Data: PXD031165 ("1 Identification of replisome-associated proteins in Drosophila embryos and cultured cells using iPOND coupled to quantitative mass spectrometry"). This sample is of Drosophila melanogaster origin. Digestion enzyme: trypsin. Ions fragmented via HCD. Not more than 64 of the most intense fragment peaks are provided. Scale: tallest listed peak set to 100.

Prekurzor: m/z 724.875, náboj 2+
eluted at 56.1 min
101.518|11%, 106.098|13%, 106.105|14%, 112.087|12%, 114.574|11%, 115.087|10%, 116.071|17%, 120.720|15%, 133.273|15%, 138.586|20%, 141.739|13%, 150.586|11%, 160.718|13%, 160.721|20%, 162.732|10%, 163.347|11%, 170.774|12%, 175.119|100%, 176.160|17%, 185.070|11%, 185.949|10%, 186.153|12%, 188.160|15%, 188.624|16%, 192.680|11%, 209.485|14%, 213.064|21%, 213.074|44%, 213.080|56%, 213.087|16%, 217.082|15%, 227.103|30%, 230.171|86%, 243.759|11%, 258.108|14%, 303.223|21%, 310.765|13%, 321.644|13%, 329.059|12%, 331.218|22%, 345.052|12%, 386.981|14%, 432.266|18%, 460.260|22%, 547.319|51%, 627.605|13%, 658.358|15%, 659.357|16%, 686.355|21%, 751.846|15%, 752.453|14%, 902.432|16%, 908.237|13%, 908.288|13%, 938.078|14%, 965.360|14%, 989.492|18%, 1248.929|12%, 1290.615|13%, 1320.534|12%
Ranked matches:
- (+229.16)-TEPETDTSAIR (prob. 98%)
Modifications: a TMT 6/10/11-plex tag on the N-terminus
Chemical formula: C57[13C]4H102N15[15N]O24
Theoretical neutral mass: 1447.7357 Da
Cleavages seen: 5 of 10
Protein match: Nucleoprotein TPR (Mgtor, A1Z8P9)
Organism: Drosophila melanogaster
Neutral mass: 1447.735 Da
Peak labels:
112.087 → immonium R-NH3
175.119 → y1
230.171 → cleaved tag
303.223 → a1
331.218 → b1
432.266 → a2
460.260 → b2
547.319 → y5
658.358 → a4
686.355 → b4
902.432 → b6
989.492 → y9